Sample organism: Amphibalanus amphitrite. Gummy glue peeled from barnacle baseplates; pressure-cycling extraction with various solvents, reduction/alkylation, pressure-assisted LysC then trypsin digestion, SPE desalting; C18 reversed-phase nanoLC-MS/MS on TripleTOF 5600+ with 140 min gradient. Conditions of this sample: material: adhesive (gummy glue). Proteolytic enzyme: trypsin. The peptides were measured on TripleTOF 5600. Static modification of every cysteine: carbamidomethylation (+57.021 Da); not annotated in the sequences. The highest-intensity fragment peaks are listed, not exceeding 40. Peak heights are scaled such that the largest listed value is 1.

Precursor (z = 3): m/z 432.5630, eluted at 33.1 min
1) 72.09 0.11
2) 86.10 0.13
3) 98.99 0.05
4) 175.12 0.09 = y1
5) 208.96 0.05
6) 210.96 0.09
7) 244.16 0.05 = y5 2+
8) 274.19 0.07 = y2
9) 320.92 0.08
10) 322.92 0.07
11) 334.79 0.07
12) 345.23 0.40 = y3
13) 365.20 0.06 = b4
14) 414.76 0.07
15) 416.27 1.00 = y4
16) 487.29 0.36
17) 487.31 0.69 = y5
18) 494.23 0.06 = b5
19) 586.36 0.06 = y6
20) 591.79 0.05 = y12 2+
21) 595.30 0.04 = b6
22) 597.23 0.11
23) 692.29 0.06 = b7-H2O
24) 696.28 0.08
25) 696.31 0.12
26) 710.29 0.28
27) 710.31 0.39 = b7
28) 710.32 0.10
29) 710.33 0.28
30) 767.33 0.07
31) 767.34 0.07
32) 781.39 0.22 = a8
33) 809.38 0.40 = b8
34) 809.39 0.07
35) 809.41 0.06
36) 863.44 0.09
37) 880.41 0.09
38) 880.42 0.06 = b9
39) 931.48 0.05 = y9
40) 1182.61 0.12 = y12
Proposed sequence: LGGHETDVAAAVR - 0.99
Chemical formula: C54H90N18O19
Mass error: +3.2 ppm
Protein: TEP1-F (Mug2_1, A0A6A4VBF0)
Order not fixed by the main ion series: G2-H4